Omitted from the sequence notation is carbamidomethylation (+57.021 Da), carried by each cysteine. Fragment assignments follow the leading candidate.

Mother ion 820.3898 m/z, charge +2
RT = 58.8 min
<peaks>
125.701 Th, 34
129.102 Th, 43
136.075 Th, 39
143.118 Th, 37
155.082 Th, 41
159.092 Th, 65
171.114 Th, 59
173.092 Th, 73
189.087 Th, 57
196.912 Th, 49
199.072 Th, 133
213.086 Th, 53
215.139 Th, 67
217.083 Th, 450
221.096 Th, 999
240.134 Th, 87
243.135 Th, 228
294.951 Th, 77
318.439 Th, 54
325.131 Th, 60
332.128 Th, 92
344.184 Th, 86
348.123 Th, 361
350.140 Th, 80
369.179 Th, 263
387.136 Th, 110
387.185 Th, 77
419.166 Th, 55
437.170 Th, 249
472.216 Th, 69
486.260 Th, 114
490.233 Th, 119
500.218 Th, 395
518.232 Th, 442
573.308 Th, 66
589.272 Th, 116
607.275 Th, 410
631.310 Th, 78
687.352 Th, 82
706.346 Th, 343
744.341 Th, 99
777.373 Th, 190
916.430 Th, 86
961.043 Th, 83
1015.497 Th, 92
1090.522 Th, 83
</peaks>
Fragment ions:
* 221.096 = y2 +MA
* 350.140 = y3 +E
* 437.170 = y4 +S
* 607.275 = y6 +GL
* 706.346 = y7 +V
* 777.373 = y8 +A
* 243.135 = b2 +LE
* 344.184 = b3 +T
* 631.310 = b5 +TW
* 1090.522 = b10
* 332.128 = y3-H2O
* 419.166 = y4-H2O
* 589.272 = y6-H2O
* 744.341 = b6-H2O
* 916.430 = b8-H2O
* 1015.497 = b9-H2O
* 215.139 = a2
* 143.118 = AV-CO internal
* 155.082 = TA-H2O internal
* 171.114 = AV internal
* 173.092 = TA internal
* 189.087 = SE-CO internal
* 199.072 = SE-H2O internal
* 217.083 = SE internal
* 348.123 = SEM internal
* 159.092 = immonium W
Shortlist:
  LETTWMTAVGLSEMA	0.99
Matched intensity: 67% | Bond coverage: 10 of 14 | Protein: Diablo IAP-binding mitochondrial protein (DIABLO, Q9NR28) | Protein's organism: Homo sapiens | Residues the ladder does not order: L1-E2, T4-W5, M6-T7, M14-A15

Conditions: Species: Homo sapiens. Acquired with HCD fragmentation.